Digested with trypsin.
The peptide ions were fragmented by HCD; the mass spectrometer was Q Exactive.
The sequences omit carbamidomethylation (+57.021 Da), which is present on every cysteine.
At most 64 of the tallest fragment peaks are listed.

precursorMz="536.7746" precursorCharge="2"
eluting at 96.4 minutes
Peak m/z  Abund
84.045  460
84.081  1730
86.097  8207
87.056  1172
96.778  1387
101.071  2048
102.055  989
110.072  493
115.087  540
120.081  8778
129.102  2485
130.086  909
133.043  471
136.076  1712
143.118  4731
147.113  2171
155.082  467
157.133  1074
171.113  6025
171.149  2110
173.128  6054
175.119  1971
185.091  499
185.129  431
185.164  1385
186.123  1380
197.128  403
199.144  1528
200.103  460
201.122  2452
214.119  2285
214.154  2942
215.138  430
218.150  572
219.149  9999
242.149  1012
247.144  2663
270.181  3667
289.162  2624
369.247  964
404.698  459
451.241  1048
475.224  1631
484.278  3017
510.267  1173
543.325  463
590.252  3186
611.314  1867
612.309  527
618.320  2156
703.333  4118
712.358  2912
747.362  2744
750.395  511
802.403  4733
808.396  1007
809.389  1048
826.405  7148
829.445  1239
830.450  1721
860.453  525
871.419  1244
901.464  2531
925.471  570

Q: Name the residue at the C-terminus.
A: R, that is, arginine.

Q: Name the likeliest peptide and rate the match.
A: FVNTTTSFR
Chance of being right: 0.99

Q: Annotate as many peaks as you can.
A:
87.056	N immonium
120.081	F immonium
175.119	y1
219.149	a2
247.144	b2
404.698	y7-H2O^2
510.267	y4
611.314	y5
712.358	y6
808.396	y7-H2O
826.405	y7
925.471	y8

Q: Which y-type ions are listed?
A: y1, y4, y5, y6, y7 and y8.